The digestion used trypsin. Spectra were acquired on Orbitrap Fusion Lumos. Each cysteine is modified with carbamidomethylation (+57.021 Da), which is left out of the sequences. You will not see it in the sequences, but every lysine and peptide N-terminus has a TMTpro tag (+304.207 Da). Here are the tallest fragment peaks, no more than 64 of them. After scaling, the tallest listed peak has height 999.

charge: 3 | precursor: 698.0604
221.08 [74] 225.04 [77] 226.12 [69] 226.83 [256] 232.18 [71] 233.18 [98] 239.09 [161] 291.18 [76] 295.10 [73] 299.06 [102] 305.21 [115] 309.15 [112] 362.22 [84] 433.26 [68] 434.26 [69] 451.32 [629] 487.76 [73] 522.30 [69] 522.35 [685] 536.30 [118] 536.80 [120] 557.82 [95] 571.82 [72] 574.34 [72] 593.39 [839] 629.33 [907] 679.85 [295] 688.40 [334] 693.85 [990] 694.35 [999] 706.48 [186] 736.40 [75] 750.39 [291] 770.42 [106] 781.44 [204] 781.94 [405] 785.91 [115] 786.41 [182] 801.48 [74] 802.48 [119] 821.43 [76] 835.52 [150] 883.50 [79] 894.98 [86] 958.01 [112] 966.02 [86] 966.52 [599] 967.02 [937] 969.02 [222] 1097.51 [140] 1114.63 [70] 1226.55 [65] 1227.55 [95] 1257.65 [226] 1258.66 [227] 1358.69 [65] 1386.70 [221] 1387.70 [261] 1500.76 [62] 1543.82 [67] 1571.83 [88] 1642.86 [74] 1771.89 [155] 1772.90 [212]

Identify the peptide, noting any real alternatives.
1) RYYLGNADEIAAK: 99%

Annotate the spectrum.
451.32: y(1)
522.35: y(2)
593.39: y(3)
706.48: y(4)
835.52: y(5)
536.30: b(6)(2+)
571.82: b(7)(2+)
1257.65: b(8)
629.33: b(8)(2+)
1386.70: b(9)
693.85: b(9)(2+)
750.39: b(10)(2+)
785.91: b(11)(2+)
821.43: b(12)(2+)
770.42: b(3)-NH3
883.50: b(4)-NH3
305.21: intact tag
536.80: b(6)(2+) isotope
694.35: b(9)(2+) isotope
786.41: b(11)(2+) isotope
1258.66: b(8) isotope
1387.70: b(9) isotope

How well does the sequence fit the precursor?
Using the theoretical m/z of 698.0609, one obtains an error of -0.8 ppm.

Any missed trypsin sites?
Cleavage did not occur after R1; the total is 1.